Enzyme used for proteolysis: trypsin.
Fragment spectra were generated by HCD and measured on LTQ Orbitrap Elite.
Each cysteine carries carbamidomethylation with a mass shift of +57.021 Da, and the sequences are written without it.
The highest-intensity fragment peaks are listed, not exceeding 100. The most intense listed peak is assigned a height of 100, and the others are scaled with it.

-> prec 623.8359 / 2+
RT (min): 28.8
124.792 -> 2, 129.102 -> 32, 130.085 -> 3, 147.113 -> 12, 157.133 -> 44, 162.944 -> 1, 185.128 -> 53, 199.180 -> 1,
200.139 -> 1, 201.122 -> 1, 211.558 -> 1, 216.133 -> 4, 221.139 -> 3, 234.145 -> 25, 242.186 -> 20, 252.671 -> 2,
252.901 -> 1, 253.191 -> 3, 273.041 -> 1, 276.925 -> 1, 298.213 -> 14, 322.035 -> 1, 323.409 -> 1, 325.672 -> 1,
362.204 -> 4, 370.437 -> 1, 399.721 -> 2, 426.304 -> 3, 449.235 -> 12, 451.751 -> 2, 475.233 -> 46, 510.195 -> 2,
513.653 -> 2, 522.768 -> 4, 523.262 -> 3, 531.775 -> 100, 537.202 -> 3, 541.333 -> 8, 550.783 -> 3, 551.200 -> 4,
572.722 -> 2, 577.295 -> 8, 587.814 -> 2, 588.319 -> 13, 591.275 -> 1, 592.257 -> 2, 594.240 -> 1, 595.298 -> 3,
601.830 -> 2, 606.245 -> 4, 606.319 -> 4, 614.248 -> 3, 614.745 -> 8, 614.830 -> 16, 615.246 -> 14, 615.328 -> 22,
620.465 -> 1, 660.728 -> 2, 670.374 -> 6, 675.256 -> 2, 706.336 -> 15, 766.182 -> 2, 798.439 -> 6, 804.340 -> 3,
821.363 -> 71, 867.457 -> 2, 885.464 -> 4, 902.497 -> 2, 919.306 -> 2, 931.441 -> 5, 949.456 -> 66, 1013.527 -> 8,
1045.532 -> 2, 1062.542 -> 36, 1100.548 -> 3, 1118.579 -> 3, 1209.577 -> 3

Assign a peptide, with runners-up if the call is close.
AIIKDEQSQSK 99%

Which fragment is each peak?
y1 +K 147.113, y2 +S 234.145, y3 +Q 362.204, y4 +S 449.235, y5 +Q 577.295, y6 +E 706.336, y7 +D 821.363, y8 +K 949.456, y8^2 475.233, y9 +I 1062.542, y9^2 531.775, y10^2 +I 588.319, b2 +AI 185.128, b3 +I 298.213, b4 +K 426.304, b5 +D 541.333, b6 +E 670.374, b7 +Q 798.439, b7^2 399.721, b8 +S 885.464, b9 +Q 1013.527, b10^2 +S 550.783, y1-H2O 129.102, y1-NH3 130.085, y2-H2O 216.133, y7-NH3 804.340, y8-H2O 931.441, y9-H2O^2 522.768, y9-NH3^2 523.262, b8-H2O 867.457, a2 157.133, p-H2O^2 614.830, p-NH3^2 615.328, int(IK) 242.186

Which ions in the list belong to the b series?
b2, b3, b4, b5, b6, b7, b8, b9 and b10.